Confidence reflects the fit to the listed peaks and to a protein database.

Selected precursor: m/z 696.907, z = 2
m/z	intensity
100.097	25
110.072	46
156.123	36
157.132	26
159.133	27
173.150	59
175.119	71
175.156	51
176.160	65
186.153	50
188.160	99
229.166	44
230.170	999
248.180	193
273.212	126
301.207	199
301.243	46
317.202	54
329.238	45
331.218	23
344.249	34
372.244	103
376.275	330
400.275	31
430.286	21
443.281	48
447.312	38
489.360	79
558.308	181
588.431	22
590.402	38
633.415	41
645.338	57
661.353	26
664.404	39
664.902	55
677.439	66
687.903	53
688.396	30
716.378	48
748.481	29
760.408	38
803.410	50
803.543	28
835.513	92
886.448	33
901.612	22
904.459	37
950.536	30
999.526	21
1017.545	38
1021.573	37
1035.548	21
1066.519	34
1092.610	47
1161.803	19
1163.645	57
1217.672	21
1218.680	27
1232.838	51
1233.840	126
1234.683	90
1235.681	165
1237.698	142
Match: (+229.16)-AAADSASTLK(+229.16)
Certainty: 99%
Close rivals: n/a
PTMs: a TMT 6/10/11-plex tag on the N-terminus and a TMT 6/10/11-plex tag on K10
Formula: C54[13C]8H107N13[15N]2O20
Bonds covered: 9 of 9
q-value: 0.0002
Taxon: Oreochromis niloticus
Neutral mass: 1391.799 Da
Order taken from the database: none
Annotation: 230.170 -> whole tag, 376.275 -> y1, 301.207 -> b1, 558.308 -> b4, 273.212 -> a1, 372.244 -> b2, 835.513 -> y6, 489.360 -> y2, 677.439 -> y4, 645.338 -> b5, 687.903 -> precursor-H2O++, 803.410 -> b7, 716.378 -> b6, 443.281 -> b3, 1092.610 -> y9, 590.402 -> y3, 1017.545 -> b9, 1021.573 -> y8, 904.459 -> b8, 344.249 -> a2, 886.448 -> b8-H2O, 950.536 -> y7, 688.396 -> precursor-NH3++, 748.481 -> y5, 999.526 -> b9-H2O

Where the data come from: Sample species: Oreochromis niloticus niloticus. Recorded for this sample: fraction: 10. The sample was digested using trypsin. The measurements used Q Exactive as the mass spectrometer and HCD for fragmentation.